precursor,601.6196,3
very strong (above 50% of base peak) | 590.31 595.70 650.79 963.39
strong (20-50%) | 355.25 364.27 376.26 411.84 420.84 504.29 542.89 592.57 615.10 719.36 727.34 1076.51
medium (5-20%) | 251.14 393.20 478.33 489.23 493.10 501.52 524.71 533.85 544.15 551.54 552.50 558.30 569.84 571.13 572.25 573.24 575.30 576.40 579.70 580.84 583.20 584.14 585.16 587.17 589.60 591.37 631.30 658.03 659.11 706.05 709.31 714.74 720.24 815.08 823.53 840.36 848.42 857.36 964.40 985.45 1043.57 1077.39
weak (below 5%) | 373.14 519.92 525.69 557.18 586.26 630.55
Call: (+229.16)-YPNDEDIHTANER, firm, 99%
PTMs: a TMT 6/10/11-plex tag on the N-terminus
Elemental formula: C73[13C]4H116N21[15N]O28
Error: -3.6 ppm
Matched intensity: 59%
Backbone bonds with an ion: 8 of 12
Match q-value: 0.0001
Protein's organism: Rattus norvegicus
Cleavage: one end was not made by the enzyme
Residues whose order the peaks leave open: P2-D4, A10-E12
Peak labels: {"y6++": 364.27, "b1": 393.20, "y7-H2O++": 411.84, "y7++": 420.84, "y8++": 478.33, "y4": 489.23, "y9-H2O++": 533.85, "y9++": 542.89, "y5-NH3": 573.24, "y5": 590.31, "y5 M+1": 591.37, "precursor-H2O+++": 595.70, "b9++": 658.03, "y12++": 706.05, "y6-H2O": 709.31, "b4": 719.36, "b4 M+1": 720.24, "y6": 727.34, "b12++": 815.08, "y7": 840.36, "b5": 848.42, "b6": 963.39, "b6 M+1": 964.40, "b7": 1076.51, "b7 M+1": 1077.39}

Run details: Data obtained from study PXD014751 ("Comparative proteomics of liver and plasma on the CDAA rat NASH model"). Sample source (organism): Rattus norvegicus. Proteolysis was carried out with trypsin. Note that the data were acquired on Orbitrap Fusion Lumos with CID fragmentation. Fragment masses are of low resolution, good to about 0.5 m/z.